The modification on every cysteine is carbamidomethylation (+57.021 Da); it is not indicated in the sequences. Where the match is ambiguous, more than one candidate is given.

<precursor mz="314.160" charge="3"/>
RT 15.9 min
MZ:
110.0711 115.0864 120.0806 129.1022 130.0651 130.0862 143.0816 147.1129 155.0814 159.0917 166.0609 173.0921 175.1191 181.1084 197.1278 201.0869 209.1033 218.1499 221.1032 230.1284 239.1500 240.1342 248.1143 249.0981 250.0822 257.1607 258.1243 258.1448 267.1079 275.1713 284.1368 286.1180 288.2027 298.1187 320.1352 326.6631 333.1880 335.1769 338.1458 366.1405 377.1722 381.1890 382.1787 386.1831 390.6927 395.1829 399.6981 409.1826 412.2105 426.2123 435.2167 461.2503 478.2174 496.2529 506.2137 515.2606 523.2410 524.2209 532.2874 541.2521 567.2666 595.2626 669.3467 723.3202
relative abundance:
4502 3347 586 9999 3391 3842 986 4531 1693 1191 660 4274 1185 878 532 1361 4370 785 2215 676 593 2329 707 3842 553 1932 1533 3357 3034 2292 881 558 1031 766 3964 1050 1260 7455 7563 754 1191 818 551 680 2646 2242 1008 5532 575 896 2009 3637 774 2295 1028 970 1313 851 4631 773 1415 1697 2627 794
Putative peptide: AAEHAWQK - firm
Modified residues: none | Theoretical neutral mass: 939.4563 Da | Explained intensity: 77% | Source protein: Ubiquitin carboxyl-terminal hydrolase 8 (USP8, P40818) | Position in protein: 906-913 | Taxon: Homo sapiens | Measured neutral mass: 939.458 Da | Stretches of unproven order: none
Peaks accounted for: 147.1129 y1; 275.1713 y2; 461.2503 y3; 532.2874 y4; 669.3467 y5; 335.1769 y5²⁺; 399.6981 y6²⁺; 435.2167 y7²⁺; 143.0816 b2; 409.1826 b4; 129.1022 y1-H2O; 130.0862 y1-NH3; 257.1607 y2-H2O; 258.1448 y2-NH3; 515.2606 y4-NH3; 326.6631 y5-NH3²⁺; 390.6927 y6-H2O²⁺; 426.2123 y7-H2O²⁺; 115.0864 a2; 381.1890 a4; 173.0921 AE-CO internal; 181.1084 HA-CO internal; 201.0869 AE internal; 209.1033 HA internal; 230.1284 AW-CO internal; 249.0981 EH-H2O internal; 258.1243 AW internal; 267.1079 EH internal; 320.1352 AEH-H2O internal; 338.1458 AEH internal; 386.1831 AWQ internal; 395.1829 HAW internal; 523.2410 HAWQ internal; 524.2209 EHAW internal; 110.0711 immonium H; 159.0917 immonium W

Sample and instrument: The biological source of the sample is Homo sapiens. Experimental condition: clinical group: histologically normal; time: adult; material: testis; extract: basic reversed-phase peptide fractionation; method: basic reversed-phase fractionation, LTQ Orbitrap Elite; fraction: 19. enzyme=trypsin. The fragments were produced by HCD.